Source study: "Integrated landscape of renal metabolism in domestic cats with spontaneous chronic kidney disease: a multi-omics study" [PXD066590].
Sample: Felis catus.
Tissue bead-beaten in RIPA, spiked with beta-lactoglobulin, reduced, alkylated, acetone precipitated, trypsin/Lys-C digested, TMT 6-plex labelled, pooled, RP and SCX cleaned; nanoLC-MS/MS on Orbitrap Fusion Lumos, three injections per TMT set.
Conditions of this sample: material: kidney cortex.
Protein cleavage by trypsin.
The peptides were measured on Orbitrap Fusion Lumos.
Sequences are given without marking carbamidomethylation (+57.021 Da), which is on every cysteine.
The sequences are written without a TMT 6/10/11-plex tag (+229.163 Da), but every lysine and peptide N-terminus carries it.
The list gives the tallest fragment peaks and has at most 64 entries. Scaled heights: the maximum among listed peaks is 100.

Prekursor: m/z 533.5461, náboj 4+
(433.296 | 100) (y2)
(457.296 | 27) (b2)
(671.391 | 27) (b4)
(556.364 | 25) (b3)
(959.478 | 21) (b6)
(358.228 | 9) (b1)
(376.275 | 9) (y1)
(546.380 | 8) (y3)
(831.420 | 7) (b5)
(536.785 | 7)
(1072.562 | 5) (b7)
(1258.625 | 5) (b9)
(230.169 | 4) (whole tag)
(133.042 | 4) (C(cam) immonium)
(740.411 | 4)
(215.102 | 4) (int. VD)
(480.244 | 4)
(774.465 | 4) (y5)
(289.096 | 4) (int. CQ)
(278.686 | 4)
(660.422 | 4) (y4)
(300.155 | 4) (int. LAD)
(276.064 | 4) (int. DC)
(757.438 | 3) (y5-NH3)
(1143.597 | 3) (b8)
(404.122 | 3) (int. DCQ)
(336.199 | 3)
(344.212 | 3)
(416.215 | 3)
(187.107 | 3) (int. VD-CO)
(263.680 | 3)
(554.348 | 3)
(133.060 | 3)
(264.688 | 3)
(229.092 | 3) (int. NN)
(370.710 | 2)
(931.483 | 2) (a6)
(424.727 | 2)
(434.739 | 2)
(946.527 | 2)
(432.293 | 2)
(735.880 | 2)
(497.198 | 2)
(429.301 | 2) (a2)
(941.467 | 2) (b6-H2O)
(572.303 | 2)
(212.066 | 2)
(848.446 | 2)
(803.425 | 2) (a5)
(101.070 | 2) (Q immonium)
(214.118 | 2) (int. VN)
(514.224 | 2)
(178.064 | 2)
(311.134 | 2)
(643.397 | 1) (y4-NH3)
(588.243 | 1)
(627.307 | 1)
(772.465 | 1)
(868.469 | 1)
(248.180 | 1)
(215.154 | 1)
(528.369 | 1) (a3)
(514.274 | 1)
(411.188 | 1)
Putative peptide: QVVDCQLADVNNIGK, 99%
Chemical formula: C85[13C]8H157N23[15N]2O29S | Calculated mass: 2130.1509 Da | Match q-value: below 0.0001 | Neutral mass: 2130.155 Da | Residues the ladder does not order: none